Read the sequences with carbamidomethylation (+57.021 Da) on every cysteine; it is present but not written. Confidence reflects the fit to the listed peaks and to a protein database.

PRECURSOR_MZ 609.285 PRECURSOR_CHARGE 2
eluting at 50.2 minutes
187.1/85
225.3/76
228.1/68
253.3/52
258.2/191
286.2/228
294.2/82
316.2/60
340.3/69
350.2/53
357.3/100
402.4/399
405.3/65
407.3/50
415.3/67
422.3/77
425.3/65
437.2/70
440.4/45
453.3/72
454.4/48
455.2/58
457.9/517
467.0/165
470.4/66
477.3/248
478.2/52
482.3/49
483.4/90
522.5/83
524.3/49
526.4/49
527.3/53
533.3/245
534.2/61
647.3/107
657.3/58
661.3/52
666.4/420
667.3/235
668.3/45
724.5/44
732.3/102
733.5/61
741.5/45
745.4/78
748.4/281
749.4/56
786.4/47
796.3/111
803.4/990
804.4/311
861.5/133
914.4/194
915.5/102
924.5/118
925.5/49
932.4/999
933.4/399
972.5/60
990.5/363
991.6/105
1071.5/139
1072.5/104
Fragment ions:
258.2	a2
286.2	b2
294.2	y2
402.4	y6++
405.3	y3-NH3
415.3	b3
422.3	y3
457.9	y7-H2O++
467.0	y7++
524.3	a4
533.3	y4-H2O
666.4	y5
786.4	y6-NH3
796.3	b6
803.4	y6
804.4	y6 M+1
914.4	y7-H2O
924.5	b7
925.5	b7 M+1
932.4	y7
933.4	y7 M+1
1071.5	b8
1072.5	b8 M+1
Putative IDs:
1. VWEHDEQFK [secure]
PTMs: none; Calculated mass: 1216.5513 Da; Explained intensity: 62%; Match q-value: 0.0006; Source protein: AMP nucleosidase (B9G79_12580, A0A1Z3NA88); Position in protein: 163-171

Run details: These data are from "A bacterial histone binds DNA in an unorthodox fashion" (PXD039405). The sample: organism: Bdellovibrio bacteriovorus; material: cells; extract: sucrose gradient top fraction (soluble cytosolic proteins); method: LTQ Orbitrap Velos, CID, 120 min stepped gradient. The peptides result from digestion with trypsin. Fragmented by CID. The fragment scans are low resolution (about ±0.5 m/z).